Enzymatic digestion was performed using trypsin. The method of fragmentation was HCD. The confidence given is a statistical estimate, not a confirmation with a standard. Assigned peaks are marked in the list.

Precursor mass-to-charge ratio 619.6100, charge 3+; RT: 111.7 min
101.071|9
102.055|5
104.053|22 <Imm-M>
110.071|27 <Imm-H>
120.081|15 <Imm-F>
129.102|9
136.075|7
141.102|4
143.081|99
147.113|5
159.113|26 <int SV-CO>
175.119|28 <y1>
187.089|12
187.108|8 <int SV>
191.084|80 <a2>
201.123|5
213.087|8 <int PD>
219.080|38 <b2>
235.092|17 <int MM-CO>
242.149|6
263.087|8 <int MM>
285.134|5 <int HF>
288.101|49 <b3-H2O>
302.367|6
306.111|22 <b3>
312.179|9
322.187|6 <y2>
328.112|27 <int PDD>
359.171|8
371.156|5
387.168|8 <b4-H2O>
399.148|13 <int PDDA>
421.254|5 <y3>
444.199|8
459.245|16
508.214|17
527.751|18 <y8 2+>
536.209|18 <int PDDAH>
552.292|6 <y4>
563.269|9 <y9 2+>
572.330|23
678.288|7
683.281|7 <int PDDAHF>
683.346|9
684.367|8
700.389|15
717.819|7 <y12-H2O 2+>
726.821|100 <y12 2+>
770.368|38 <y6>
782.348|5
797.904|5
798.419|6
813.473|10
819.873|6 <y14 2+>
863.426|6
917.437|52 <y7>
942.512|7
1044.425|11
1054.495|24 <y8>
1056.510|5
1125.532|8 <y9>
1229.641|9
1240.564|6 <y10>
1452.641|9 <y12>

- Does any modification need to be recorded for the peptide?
  No, none to report.

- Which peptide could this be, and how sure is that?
  SMSVPDDAHFSMMVFR [0.99]

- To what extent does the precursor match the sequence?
  The calculated m/z comes out at 619.6091, for an error of +1.4 ppm.

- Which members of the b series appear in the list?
  b2 and b3.

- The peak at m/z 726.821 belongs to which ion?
  m/z 726.821 is identified as y12 2+, representing the last 12 residues (PDDAHFSMMVFR), charge 2+.

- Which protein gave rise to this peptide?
  SH3 and multiple ankyrin repeat domains protein 1 (Shank1, D3YZU1, Mus musculus), residues 61 to 76 (shared; other genes: 1).